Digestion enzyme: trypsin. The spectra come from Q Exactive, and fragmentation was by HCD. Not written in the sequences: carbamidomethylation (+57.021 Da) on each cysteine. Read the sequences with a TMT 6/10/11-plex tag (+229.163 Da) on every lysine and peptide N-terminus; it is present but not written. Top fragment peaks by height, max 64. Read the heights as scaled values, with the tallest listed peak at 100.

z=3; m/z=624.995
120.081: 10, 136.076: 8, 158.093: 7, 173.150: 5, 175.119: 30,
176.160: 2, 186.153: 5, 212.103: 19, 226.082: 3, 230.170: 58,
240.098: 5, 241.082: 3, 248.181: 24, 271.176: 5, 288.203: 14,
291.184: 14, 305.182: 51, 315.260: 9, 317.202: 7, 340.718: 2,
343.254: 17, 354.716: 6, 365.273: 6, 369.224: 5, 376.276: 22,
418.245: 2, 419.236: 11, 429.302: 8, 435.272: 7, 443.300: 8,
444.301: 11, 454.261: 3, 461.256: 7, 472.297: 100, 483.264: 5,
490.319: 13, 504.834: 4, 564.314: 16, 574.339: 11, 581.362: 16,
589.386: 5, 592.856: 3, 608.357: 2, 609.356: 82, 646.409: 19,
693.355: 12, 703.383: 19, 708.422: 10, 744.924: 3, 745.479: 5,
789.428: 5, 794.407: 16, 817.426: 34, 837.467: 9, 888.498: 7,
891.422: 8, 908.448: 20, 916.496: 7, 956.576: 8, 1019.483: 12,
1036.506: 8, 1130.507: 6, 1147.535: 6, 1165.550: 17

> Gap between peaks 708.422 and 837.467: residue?
The interval measures 129.045 and matches glutamate (E), residue mass 129.043.

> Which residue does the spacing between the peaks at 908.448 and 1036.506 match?
Here the gap is 128.058, a match for glutamine (Q) with its residue mass of 128.059.

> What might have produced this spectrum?
IEHVEQNTEEFLR
Estimated confidence: confident, 99%

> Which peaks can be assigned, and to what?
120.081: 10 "immonium F", 136.076: 8 "?", 158.093: 7 "y1-NH3", 173.150: 5 "?", 175.119: 30 "y1",
176.160: 2 "?", 186.153: 5 "?", 212.103: 19 "?", 226.082: 3 "?", 230.170: 58 "intact tag",
240.098: 5 "?", 241.082: 3 "?", 248.181: 24 "?", 271.176: 5 "y2-NH3", 288.203: 14 "y2",
291.184: 14 "?", 305.182: 51 "b3(2+)", 315.260: 9 "a1", 317.202: 7 "?", 340.718: 2 "?",
343.254: 17 "b1", 354.716: 6 "b4(2+)", 365.273: 6 "?", 369.224: 5 "?", 376.276: 22 "?",
418.245: 2 "y3-NH3", 419.236: 11 "b5(2+)", 429.302: 8 "?", 435.272: 7 "y3", 443.300: 8 "?",
444.301: 11 "a2", 454.261: 3 "?", 461.256: 7 "?", 472.297: 100 "b2", 483.264: 5 "b6(2+)",
490.319: 13 "?", 504.834: 4 "?", 564.314: 16 "y4", 574.339: 11 "?", 581.362: 16 "a3",
589.386: 5 "?", 592.856: 3 "?", 608.357: 2 "?", 609.356: 82 "b3", 646.409: 19 "?",
693.355: 12 "y5", 703.383: 19 "?", 708.422: 10 "b4", 744.924: 3 "?", 745.479: 5 "?",
789.428: 5 "?", 794.407: 16 "y6", 817.426: 34 "?", 837.467: 9 "b5", 888.498: 7 "?",
891.422: 8 "y7-NH3", 908.448: 20 "y7", 916.496: 7 "?", 956.576: 8 "?", 1019.483: 12 "y8-NH3",
1036.506: 8 "y8", 1130.507: 6 "?", 1147.535: 6 "y9-H2O", 1165.550: 17 "y9"

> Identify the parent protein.
Protein mono-ADP-ribosyltransferase PARP4 (PARP4, Q9UKK3), residues 382 to 394.

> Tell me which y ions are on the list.
y1, y2, y3, y4, y5, y6, y7, y8 and y9.

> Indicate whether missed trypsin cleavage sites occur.
There are none.

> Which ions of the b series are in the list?
b1, b2, b3, b4, b5 and b6.